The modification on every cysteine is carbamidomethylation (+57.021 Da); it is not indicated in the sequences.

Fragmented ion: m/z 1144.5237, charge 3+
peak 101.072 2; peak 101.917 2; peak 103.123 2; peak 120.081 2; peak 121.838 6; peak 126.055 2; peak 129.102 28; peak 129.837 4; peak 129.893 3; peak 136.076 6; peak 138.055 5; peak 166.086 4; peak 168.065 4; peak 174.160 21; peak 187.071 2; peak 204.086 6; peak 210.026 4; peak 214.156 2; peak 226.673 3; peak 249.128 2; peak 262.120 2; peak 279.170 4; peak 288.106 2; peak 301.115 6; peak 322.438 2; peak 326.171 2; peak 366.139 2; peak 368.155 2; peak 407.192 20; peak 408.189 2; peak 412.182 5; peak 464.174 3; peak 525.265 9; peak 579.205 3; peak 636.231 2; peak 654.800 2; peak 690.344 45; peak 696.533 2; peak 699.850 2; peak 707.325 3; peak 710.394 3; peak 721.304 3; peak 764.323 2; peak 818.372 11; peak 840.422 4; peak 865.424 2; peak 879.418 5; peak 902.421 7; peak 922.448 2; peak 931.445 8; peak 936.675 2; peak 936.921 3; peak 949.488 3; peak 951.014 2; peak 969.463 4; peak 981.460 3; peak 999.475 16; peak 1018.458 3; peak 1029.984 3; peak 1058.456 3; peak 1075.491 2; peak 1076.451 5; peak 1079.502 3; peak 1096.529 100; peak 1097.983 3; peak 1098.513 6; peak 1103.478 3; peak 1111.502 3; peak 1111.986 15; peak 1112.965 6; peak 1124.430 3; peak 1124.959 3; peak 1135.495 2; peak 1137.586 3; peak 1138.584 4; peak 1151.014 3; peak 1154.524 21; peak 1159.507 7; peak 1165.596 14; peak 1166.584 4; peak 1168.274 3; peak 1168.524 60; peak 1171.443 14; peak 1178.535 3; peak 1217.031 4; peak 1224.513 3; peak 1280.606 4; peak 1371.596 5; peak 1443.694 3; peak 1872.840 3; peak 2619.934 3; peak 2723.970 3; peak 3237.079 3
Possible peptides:
1) DANYDGKEYDPVEARQGQDAIPPPDPGEQIF	0.99
PTMs: none
Formula: C150H219N39O54
Calculated monoisotopic mass: 3430.5590 Da
Mass error: -2.8 ppm
Intensity explained: 56%
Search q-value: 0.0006
Species: Homo sapiens
Precursor neutral mass: 3430.549 Da
Order not shown by the fragments: D1-A2, E8-D10, P11-D19, P24-D25, P26-Q29
What each peak is: 101.072 [Q immonium], 120.081 [F immonium], 136.076 [Y immonium], 166.086 [y1], 187.071 [b2], 279.170 [y2], 301.115 [b3], 326.171 [internal PVE], 407.192 [internal PPPD], 412.182 [internal PGEQ], 464.174 [b4], 525.265 [internal PGEQI], 579.205 [b5], 636.231 [b6], 690.344 [y6], 764.323 [b7], 902.421 [y8], 981.460 [y9-H2O], 999.475 [y9], 1076.451 [b19++], 1079.502 [y10-NH3], 1096.529 [y10], 1103.478 [b20-NH3++], 1111.986 [b20++], 1159.507 [b21-H2O++], 1168.524 [b21++], 1171.443 [b10], 1217.031 [b22++], 1371.596 [b25++]

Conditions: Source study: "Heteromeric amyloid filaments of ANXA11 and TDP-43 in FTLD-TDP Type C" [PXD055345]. The sample under study is from Homo sapiens. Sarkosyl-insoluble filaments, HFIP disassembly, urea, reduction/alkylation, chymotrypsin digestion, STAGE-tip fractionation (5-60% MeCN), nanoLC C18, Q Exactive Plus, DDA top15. Sample details: material: prefrontal cortex, sarkosyl-insoluble filament extract; clinical group: FTLD-TDP type C; extract: sarkosyl-insoluble, chymotrypsin digest; fraction: 1. enzyme=chymotrypsin. Spectra were acquired by HCD fragmentation; the instrument was Q Exactive Plus.